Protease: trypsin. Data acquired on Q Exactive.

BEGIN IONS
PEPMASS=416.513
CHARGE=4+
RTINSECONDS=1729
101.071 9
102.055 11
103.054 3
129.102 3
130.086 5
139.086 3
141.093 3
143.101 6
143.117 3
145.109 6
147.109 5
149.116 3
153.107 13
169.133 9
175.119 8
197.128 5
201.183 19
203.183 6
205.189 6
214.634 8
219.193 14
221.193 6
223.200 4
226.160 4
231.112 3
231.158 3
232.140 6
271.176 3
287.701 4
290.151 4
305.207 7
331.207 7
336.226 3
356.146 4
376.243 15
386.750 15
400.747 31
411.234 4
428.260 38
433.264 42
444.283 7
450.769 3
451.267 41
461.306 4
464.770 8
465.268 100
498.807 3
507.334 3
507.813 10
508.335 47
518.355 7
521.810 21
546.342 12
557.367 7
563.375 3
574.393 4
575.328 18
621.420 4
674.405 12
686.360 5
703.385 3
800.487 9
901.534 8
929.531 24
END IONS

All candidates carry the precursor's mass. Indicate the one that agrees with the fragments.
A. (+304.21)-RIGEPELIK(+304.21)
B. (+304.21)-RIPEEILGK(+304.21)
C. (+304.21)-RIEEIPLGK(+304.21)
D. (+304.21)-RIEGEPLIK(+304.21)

B - (+304.21)-RIPEEILGK(+304.21).

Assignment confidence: 99%
Assignments: {"b5++": 465.268, "y2": 508.335, "b4++": 400.747, "b5": 929.531, "b6++": 521.810, "immonium E": 102.055, "b4": 800.487, "a5": 901.534, "b2-NH3": 557.367, "y1++": 226.160, "b2++": 287.701, "b2": 574.393, "b1": 461.306, "y3": 621.420, "b1++": 231.158, "b3++": 336.226}